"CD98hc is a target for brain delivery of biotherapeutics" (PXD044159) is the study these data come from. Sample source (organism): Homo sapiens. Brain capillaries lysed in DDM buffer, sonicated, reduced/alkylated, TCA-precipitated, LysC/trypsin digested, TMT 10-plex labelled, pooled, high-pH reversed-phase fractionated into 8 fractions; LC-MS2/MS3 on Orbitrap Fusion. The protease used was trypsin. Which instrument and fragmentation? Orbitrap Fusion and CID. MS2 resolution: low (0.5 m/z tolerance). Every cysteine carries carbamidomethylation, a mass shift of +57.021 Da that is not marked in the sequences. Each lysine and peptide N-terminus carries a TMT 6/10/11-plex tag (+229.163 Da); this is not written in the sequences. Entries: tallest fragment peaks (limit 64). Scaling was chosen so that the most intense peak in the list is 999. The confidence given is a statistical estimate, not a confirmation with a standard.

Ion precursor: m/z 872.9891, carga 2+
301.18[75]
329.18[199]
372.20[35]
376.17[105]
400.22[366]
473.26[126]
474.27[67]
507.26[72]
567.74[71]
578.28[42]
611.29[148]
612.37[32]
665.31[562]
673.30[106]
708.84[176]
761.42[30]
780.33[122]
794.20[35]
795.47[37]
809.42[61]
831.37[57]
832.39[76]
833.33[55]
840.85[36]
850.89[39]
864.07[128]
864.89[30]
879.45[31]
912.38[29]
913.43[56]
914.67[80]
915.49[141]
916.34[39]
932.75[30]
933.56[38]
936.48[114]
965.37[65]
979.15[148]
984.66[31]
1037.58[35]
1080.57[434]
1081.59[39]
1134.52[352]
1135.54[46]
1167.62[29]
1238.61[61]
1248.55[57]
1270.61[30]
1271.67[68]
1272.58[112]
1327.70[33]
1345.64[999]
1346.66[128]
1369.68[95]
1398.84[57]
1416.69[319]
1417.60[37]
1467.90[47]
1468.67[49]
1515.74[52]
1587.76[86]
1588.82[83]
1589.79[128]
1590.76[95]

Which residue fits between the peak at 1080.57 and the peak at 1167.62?
The observed gap, 87.05, agrees with the residue mass of serine (S), 87.03.

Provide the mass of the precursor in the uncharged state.
Multiplying (m/z − 1.00728) by 2 gives a neutral mass of 1743.964 Da.

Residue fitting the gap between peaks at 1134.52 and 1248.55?
The peaks are 114.03 apart, matching asparagine (N) with residue mass 114.04.

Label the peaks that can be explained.
301.18 a1, 329.18 b1, 372.20 a2, 376.17 y1, 400.22 b2, 507.26 y2, 567.74 y9++, 578.28 y3, 611.29 b4, 612.37 b4 isotope, 665.31 y4, 673.30 y11++, 708.84 y12++, 780.33 y5, 809.42 b6, 864.07 p-H2O++, 879.45 y6, 936.48 y7, 965.37 b8, 1037.58 y8, 1080.57 b9, 1081.59 b9 isotope, 1134.52 y9, 1135.54 y9 isotope, 1167.62 b10, 1238.61 b11, 1248.55 y10, 1327.70 y11-H2O, 1345.64 y11, 1346.66 y11 isotope, 1369.68 b12, 1416.69 y12, 1417.60 y12 isotope

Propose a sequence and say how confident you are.
VAPNPTGVDSAMK (very high, 99%)

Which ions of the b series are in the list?
b1, b2, b4, b6, b8, b9, b10, b11 and b12.

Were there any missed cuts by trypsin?
None were missed.

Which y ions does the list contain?
y1, y2, y3, y4, y5, y6, y7, y8, y9, y10, y11 and y12.

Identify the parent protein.
Epidermal growth factor-like protein 7 (EGFL7, Q9UHF1), residues 185 to 197.